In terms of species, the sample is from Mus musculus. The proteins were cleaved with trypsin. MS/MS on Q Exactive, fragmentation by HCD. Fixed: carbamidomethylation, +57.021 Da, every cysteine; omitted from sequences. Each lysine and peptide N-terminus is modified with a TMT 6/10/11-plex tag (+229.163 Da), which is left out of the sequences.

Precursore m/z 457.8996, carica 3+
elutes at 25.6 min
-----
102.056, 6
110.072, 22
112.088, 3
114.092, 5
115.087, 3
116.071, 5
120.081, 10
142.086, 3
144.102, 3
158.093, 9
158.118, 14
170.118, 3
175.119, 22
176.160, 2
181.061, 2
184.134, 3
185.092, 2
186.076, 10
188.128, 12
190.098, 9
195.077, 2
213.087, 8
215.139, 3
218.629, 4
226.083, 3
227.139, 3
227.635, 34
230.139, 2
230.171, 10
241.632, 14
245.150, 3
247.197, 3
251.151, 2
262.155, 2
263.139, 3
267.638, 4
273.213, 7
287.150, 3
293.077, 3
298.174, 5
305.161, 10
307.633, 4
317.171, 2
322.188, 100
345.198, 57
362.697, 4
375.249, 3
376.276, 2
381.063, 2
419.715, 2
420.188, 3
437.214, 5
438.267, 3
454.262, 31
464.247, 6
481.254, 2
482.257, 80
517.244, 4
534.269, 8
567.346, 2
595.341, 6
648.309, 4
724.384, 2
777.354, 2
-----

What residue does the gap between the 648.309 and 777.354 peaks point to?
For a gap of 129.045, the match is glutamate (E), with residue mass 129.043.

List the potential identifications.
DHLENPDFR - near certain

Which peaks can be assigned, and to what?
{"immonium E": 102.056, "immonium H": 110.072, "immonium R-NH3": 112.088, "immonium F": 120.081, "y1-NH3": 158.093, "y1": 175.119, "internal-PD-CO": 185.092, "internal-PD": 213.087, "cleaved tag": 230.171, "b2++": 241.632, "internal-HL": 251.151, "y4++": 267.638, "b3++": 298.174, "y2-NH3": 305.161, "y2": 322.188, "b1": 345.198, "b4++": 362.697, "b5++": 419.715, "y3-NH3": 420.188, "y3": 437.214, "a2": 454.262, "b2-H2O": 464.247, "b2": 482.257, "y4-NH3": 517.244, "y4": 534.269, "a3": 567.346, "b3": 595.341, "y5": 648.309, "b4": 724.384, "y6": 777.354}

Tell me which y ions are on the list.
y1, y2, y3, y4, y5 and y6.

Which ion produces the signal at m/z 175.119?
m/z: 175.119 | Ion: y1 | Description: the last residue (R), charge 1+

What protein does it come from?
1-phosphatidylinositol 4,5-bisphosphate phosphodiesterase gamma-2 (Plcg2, Q8CIH5), residues 945 to 953.